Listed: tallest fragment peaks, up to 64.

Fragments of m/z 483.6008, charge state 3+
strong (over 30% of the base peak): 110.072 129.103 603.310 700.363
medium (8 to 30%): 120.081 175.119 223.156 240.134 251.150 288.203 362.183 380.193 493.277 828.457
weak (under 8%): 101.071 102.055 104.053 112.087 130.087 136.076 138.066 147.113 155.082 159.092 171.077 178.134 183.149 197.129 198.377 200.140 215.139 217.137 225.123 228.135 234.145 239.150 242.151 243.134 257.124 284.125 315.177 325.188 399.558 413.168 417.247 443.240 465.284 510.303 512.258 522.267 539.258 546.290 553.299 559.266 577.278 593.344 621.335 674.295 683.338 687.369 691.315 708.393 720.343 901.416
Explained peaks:
y1	175.119
y2	288.203
y3	417.247
y4	546.290
y5	603.310
y6	700.363
y7	828.457
b2	251.150
b3	380.193
b4	493.277
b5	621.335
y6-NH3	683.338
b3-H2O	362.183
a2	223.156
a4	465.284
a5	593.344
int(PG)	155.082
int(LE-CO)	215.139
int(LE-H2O)	225.123
int(LQ)	242.151
int(LE)	243.134
int(PGE)	284.125
int(PGEE)	413.168
Imm-Q	101.071
Imm-E	102.055
Imm-H	110.072
Imm-R-NH3	112.087
First choice: HLELQKPGEELR
Confidence: 99%
PTMs: none | Precursor error: +1.5 ppm | Share of listed intensity explained: 67% | Bonds covered: 10 of 11 | Source protein: Rab GTPase domain-containing protein (A0A3Q0KDD7) | Residues: 50-61 | Protein's organism: Schistosoma mansoni | Precursor neutral mass: 1447.781 Da

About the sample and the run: Species sampled: Schistosoma mansoni. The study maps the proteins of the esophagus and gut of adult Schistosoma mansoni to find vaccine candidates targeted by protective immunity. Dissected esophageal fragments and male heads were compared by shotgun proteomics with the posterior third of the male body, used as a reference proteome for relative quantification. Sample details: material: esophageal fragment; time: adult, 45 days after mouse infection. Digestion protease: trypsin.